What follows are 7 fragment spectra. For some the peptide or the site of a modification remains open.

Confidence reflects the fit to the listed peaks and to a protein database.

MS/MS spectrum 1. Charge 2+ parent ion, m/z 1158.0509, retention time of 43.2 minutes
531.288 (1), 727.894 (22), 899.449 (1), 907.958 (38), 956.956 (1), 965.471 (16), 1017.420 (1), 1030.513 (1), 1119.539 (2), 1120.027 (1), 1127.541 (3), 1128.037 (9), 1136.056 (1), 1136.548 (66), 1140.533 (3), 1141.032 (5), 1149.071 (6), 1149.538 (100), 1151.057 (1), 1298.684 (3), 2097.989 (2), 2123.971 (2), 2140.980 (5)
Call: (+43.01)-NIDDGTSDRPYSHALVAGIDR (0.90)
Bond coverage: 6 of 20 | Order taken from the database: N1-D3, G5-D8, P10-V16, A17-D20
Identified fragments: [(531.288, "y5"), (727.894, "y13++"), (899.449, "y17-NH3++"), (907.958, "y17++"), (965.471, "y18++"), (1017.420, "b9"), (1149.538, "precursor-NH3++"), (1298.684, "y12"), (2123.971, "b20-NH3"), (2140.980, "b20")]

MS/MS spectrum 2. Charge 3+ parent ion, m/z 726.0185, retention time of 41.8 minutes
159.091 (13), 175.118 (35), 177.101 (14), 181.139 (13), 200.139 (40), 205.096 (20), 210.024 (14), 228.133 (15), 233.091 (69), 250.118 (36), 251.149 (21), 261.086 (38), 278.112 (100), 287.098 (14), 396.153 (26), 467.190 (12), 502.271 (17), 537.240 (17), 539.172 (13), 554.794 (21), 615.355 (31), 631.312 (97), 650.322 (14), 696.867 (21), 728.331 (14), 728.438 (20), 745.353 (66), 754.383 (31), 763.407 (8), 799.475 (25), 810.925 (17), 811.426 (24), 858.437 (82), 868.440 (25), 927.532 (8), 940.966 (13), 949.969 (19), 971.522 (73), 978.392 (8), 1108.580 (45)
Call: YNYDLN(+0.98)GNLHLLNPSNSAR (0.98)
Bond coverage: 11 of 18 | Order taken from the database: Y1-N2, G7-L9, P14-A18
Identified fragments: [(175.118, "y1"), (200.139, "int NL-CO"), (228.133, "int NL"), (250.118, "a2"), (251.149, "int LH"), (261.086, "b2-NH3"), (278.112, "b2"), (287.098, "int N(+0.98)GN"), (539.172, "b4-NH3"), (554.794, "y10++"), (631.312, "y6"), (696.867, "y13++"), (728.331, "y7-NH3"), (745.353, "y7"), (754.383, "y14++"), (810.925, "y15++"), (811.426, "y15++ isotope"), (858.437, "y8"), (868.440, "y16++"), (940.966, "y17-H2O++"), (949.969, "y17++"), (971.522, "y9"), (1108.580, "y10")]

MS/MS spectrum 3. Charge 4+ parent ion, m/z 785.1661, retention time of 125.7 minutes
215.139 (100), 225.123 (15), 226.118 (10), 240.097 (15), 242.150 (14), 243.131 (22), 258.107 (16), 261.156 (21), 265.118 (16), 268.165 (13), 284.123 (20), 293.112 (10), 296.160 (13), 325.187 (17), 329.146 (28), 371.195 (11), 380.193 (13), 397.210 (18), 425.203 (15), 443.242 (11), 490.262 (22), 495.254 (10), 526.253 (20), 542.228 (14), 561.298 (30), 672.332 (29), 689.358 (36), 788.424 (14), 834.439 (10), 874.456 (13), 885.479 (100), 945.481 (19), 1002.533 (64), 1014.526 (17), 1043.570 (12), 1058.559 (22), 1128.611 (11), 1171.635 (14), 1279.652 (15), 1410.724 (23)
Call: ELAEQLGLSTGEKEKLPGELEPVQATQNK picked at isotope +1 (0.90)
Bond coverage: 9 of 28 | Order taken from the database: E1-L2, A3-L16, P17-L20, T26-Q27, N28-K29
Identified fragments: [(215.139, "a2"), (225.123, "b2-H2O"), (240.097, "int EQ-H2O"), (242.150, "int QL"), (243.131, "b2"), (258.107, "int EQ"), (261.156, "y2"), (268.165, "int LPG"), (284.123, "int PGE"), (296.160, "b3-H2O"), (325.187, "int PVQ"), (329.146, "int AEQ"), (371.195, "int EQL"), (397.210, "int LPGE"), (425.203, "b4-H2O"), (443.242, "y8++"), (490.262, "y4"), (526.253, "int PGELE"), (561.298, "y5"), (672.332, "y6-NH3"), (689.358, "y6"), (788.424, "y7"), (885.479, "y8"), (1014.526, "y9"), (1410.724, "y13")]

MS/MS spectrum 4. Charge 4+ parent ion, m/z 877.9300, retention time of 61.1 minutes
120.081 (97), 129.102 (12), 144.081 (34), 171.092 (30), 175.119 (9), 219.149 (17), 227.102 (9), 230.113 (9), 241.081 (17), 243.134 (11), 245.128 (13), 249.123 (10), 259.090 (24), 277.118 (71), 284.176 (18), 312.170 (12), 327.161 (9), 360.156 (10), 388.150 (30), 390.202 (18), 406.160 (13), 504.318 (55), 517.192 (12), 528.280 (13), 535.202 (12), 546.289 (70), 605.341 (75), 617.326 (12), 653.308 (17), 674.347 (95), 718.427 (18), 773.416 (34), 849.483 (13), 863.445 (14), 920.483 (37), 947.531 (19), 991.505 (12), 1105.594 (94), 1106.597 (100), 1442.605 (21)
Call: FPFFNPIQTQVFNTVYNSDDNVFVGAPTGSGK picked at isotope +1 (0.85)
Bond coverage: 9 of 31 | Order taken from the database: F1-P2, F3-N5, P6-I7, T9-V22, P27-K32
Identified fragments: [(120.081, "imm. F"), (129.102, "y1-H2O"), (245.128, "b2"), (528.280, "y6-H2O"), (546.289, "y6"), (617.326, "y7"), (653.308, "b5"), (674.347, "y8"), (773.416, "y9"), (863.445, "b7"), (920.483, "y10"), (991.505, "b8")]

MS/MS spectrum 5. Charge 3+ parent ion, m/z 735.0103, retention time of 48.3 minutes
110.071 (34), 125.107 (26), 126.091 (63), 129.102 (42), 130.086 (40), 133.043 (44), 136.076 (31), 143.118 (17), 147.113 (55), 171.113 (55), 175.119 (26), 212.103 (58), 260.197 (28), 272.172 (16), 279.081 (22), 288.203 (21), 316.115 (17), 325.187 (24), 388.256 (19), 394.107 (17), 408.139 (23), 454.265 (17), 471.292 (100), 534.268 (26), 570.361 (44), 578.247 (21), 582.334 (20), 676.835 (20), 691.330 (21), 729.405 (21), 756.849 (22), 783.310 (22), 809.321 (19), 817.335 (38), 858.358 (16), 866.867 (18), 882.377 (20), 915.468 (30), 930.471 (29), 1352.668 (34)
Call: (+42.01)-KYEDIC(+57.02)PSTHNMDVPNIK (0.99)
Bond coverage: 10 of 17 | Order taken from the database: Y2-D4, P7-T9, N11-D13, P15-N16
Identified fragments: [(110.071, "imm. H"), (129.102, "y1-H2O"), (130.086, "y1-NH3"), (133.043, "imm. C(cam)"), (136.076, "imm. Y"), (143.118, "a1"), (147.113, "y1"), (171.113, "b1"), (212.103, "int PN"), (260.197, "y2"), (325.187, "int PNI"), (408.139, "int YED"), (454.265, "y4-NH3"), (471.292, "y4"), (534.268, "y9++"), (570.361, "y5"), (578.247, "b4"), (676.835, "y12++"), (691.330, "b5"), (756.849, "y13++"), (817.335, "b13++"), (858.358, "b14-NH3++"), (866.867, "b14++"), (930.471, "y8"), (1352.668, "y12")]

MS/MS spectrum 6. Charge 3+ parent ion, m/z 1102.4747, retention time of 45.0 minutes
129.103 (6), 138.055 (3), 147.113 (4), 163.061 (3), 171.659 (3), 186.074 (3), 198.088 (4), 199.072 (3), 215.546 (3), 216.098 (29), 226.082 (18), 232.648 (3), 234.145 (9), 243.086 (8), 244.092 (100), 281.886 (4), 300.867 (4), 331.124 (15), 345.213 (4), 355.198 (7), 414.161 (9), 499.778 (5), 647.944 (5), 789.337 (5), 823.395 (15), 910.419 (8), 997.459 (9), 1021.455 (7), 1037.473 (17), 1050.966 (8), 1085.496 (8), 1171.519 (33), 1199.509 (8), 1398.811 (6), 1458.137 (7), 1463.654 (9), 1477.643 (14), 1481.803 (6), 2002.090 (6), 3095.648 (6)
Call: NESTQN(+0.98)C(+57.02)VVAEPEKMESSISSSSEEMSLSK (0.45); or NESTQ(+0.98)NC(+57.02)VVAEPEKMESSISSSSEEMSLSK (0.30); or NESTQNC(+57.02)VVAEPEKMESSISSSSEEMSLSK picked at isotope +1 (0.15)
Identified fragments under the best match: [(129.103, "y1-H2O"), (147.113, "y1"), (216.098, "a2"), (226.082, "b2-H2O"), (234.145, "y2"), (244.092, "b2"), (331.124, "b3"), (355.198, "int PEK"), (414.161, "b4-H2O"), (823.395, "y7"), (910.419, "y8"), (997.459, "y9"), (1021.455, "y28+++"), (1171.519, "y11")]

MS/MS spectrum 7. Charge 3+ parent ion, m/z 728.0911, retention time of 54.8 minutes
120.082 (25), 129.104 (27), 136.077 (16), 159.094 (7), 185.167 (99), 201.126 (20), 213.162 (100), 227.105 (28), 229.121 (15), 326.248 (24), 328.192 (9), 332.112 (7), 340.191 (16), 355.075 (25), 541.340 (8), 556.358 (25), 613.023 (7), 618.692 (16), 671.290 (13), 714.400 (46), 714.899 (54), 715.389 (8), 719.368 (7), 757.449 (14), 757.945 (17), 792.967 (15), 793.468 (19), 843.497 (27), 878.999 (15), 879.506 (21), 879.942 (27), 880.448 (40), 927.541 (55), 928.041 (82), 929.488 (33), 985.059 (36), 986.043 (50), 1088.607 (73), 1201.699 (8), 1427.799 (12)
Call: VIDPATATSVDLRDIKIVKK (0.60)
Identified fragments: [(129.104, "y1-H2O"), (185.167, "a2"), (213.162, "b2"), (328.192, "b3"), (719.368, "b14-NH3++"), (928.041, "y17++")]

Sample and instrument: This one is from Homo sapiens. The protein sample was treated with trypsin for digestion. Tandem mass spectra were obtained by HCD.